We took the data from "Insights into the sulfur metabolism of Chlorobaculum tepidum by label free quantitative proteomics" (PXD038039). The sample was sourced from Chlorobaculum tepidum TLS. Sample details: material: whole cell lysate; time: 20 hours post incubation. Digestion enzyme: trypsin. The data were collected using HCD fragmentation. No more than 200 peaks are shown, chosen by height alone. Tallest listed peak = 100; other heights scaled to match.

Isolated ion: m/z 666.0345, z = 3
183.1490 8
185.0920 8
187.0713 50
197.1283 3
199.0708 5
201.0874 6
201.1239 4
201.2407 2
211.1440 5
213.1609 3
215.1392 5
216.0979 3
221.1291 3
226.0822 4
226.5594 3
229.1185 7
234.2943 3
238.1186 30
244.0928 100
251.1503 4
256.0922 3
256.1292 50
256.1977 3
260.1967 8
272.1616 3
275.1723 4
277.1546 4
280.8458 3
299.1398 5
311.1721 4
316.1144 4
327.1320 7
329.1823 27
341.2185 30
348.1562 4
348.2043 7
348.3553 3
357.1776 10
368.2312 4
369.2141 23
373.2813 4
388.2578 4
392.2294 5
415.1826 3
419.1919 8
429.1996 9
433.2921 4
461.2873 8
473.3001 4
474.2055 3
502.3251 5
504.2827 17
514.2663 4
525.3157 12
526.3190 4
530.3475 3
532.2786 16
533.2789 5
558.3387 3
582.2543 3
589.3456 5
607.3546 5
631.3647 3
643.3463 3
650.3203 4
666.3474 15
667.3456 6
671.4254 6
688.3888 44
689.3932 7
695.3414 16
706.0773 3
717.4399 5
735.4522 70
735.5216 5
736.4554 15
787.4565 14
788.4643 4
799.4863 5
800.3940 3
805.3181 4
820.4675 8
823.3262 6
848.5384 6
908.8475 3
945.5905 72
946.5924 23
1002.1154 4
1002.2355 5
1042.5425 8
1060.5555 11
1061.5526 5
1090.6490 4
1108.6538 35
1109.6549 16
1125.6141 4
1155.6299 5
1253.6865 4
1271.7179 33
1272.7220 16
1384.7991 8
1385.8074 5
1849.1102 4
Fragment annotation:
275.1723 y2
388.2578 y3
525.3157 y4
735.4522 y6
368.2312 y6++
848.5384 y7
945.5905 y8
473.3001 y8++
1108.6538 y9
1271.7179 y10
1384.7991 y11
820.4675 y14++
187.0713 b2
244.0928 b3
357.1776 b4
226.0822 b3-H2O
216.0979 a3
329.1823 a4
183.1490 int(IP-CO)
185.0920 int(PS)
211.1440 int(IP)
238.1186 int(PSA-H2O)
251.1503 int(LH)
256.1292 int(PSA)
272.1616 int(SAI)
277.1546 int(IY)
299.1398 int(YY-CO)
327.1320 int(YY)
348.2043 int(PLH)
369.2141 int(IPSA)
461.2873 int(IPLH)
532.2786 int(PSAIY)
558.3387 int(PIPLH)
589.3456 int(PLHLQ)
671.4254 int(PIPLHL)
695.3414 int(PSAIYY)
526.3190 y4 isotope
533.2789 int(PSAIY) isotope
736.4554 y6 isotope
946.5924 y8 isotope
1109.6549 y9 isotope
1272.7220 y10 isotope
1385.8074 y11 isotope
Top hit: DAGIPSAIYYPIPLHLQK
P(correct): 99%
PTMs: none; Elemental formula: C95H146N22O25; Calculated mass: 1995.0829 Da; Error: -0.6 ppm; Matched intensity: 67%; Bonds covered: 12 of 17; Protein match: DegT/DnrJ/EryC1/StrS family protein (CT1477, Q8KCE5); Protein positions: 308-325; Order taken from the database: D1-A2, P5-A7, P13-L14, Q17-K18